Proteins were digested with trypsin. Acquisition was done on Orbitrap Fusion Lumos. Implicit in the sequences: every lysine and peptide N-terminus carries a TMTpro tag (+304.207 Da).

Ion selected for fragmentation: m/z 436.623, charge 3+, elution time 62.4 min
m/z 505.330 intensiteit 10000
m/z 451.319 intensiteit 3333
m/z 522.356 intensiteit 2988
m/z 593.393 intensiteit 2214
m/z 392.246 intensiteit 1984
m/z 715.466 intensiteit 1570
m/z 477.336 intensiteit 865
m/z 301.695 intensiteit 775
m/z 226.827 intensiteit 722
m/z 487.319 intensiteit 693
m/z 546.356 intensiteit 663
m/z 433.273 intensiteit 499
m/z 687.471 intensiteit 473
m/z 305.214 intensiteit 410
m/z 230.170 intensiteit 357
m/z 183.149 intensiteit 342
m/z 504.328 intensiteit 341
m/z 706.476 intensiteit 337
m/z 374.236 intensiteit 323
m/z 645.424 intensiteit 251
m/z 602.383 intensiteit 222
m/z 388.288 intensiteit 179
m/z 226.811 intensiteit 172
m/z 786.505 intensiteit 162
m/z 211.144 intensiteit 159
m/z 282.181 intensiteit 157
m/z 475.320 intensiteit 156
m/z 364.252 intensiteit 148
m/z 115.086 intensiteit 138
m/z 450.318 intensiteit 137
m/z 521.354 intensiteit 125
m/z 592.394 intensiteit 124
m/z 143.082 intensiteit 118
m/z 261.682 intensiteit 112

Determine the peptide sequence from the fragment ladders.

With m/z 436.623 and charge 3+, the precursor has a neutral mass of 1306.847 Da.

y ions in order from the C-terminus, measured from water plus a proton (19.018):
y1 451.319: +432.301 = K(+304.21)
y2 522.356: +71.037 = A
y3 593.393: +71.037 = A
y4 706.476: +113.083 = L/I
MH+ exceeds the last y ion by 601.38, corresponding to a stretch of undetermined residues

From the N-terminus, the b series, with one proton (1.007) as its origin:
b1 392.246: +391.239 = S with the terminal +304.21
b2 505.330: +113.084 = L/I
b3 602.383: +97.053 = P
b4 715.466: +113.083 = L/I
b5 786.505: +71.039 = A
From the last b ion to the whole peptide (MH+, less water): 503.34 = possibly A + K(+304.21) (order not shown)

The matching peptide is SLPLAAK; 1306.847 Da is its calculated mass. Telling L from I takes more than these masses.

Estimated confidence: confident, 99%
Annotation: AA-CO internal at 115.086; AA internal at 143.082; LP-CO internal at 183.149; LP internal at 211.144; y2++ at 261.682; PLA internal at 282.181; tag ion at 305.214; a1 at 364.252; b1 at 392.246; y1 at 451.319; a2 at 477.336; b2-H2O at 487.319; b2 at 505.330; y2 at 522.356; y3 at 593.393; b3 at 602.383; a4 at 687.471; y4 at 706.476; b4 at 715.466; b5 at 786.505